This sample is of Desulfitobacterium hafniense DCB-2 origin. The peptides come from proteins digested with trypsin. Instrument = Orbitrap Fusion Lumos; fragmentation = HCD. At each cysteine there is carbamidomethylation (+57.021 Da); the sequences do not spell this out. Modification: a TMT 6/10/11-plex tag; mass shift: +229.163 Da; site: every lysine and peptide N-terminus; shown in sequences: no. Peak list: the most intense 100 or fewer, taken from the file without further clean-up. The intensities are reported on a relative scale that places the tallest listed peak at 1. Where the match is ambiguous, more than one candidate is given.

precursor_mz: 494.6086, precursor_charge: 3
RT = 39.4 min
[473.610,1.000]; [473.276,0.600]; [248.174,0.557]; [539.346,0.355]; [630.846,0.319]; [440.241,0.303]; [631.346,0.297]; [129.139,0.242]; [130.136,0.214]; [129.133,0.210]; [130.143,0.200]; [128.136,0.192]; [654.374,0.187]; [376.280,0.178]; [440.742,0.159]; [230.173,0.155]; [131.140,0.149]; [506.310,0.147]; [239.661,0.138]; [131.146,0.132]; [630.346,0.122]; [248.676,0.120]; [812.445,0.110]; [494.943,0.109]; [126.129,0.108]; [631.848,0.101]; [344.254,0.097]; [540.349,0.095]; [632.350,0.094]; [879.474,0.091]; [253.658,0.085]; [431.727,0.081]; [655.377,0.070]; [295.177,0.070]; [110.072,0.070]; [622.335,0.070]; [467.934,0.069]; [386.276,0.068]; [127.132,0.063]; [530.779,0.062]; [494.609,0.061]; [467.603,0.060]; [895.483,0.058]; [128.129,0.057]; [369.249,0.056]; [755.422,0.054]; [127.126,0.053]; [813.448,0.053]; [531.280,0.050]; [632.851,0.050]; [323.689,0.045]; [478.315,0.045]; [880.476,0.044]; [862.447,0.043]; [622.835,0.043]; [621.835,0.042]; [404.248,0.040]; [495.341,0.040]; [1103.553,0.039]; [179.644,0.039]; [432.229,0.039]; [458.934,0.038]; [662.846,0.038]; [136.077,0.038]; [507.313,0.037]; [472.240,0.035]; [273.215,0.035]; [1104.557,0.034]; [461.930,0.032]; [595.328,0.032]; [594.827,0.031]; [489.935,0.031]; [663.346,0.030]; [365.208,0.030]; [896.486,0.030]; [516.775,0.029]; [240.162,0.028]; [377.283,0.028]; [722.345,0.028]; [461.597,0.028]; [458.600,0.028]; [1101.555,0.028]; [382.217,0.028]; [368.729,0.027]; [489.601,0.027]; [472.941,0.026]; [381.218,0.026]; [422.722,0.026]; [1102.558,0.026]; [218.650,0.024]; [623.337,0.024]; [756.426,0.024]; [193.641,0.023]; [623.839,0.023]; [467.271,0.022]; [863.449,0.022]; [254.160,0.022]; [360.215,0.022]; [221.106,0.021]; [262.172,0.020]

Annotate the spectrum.
376.280: y1, 539.346: y2, 654.374: y3, 755.422: y4, 812.445: y5, 386.276: b1, 193.641: b1++, 262.172: b2++, 472.240: b6++, 895.483: y6-CH4SO, 506.310: b2-NH3, 253.658: b2-NH3++, 879.474: b6-CH4SO, 473.276: parent-CH4SO+++, 494.609: parent+++, 110.072: H immonium, 136.077: Y immonium, 230.173: intact tag, 126.129: reporter, 127.126: reporter, 127.132: reporter, 128.129: reporter, 128.136: reporter, 129.133: reporter, 129.139: reporter, 130.136: reporter, 130.143: reporter, 131.140: reporter, 131.146: reporter, 254.160: b2-NH3++ iso1, 377.283: y1 iso1, 473.610: parent-CH4SO+++ iso1, 494.943: parent+++ iso1, 507.313: b2-NH3 iso1, 540.349: y2 iso1, 655.377: y3 iso1, 756.426: y4 iso1, 813.448: y5 iso1, 880.476: b6-CH4SO iso1, 896.486: y6-CH4SO iso1

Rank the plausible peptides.
1. RHM[+15.9949]GTDYK | very high

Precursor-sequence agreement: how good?
Theory gives m/z 494.6027; the error is then +12.0 ppm.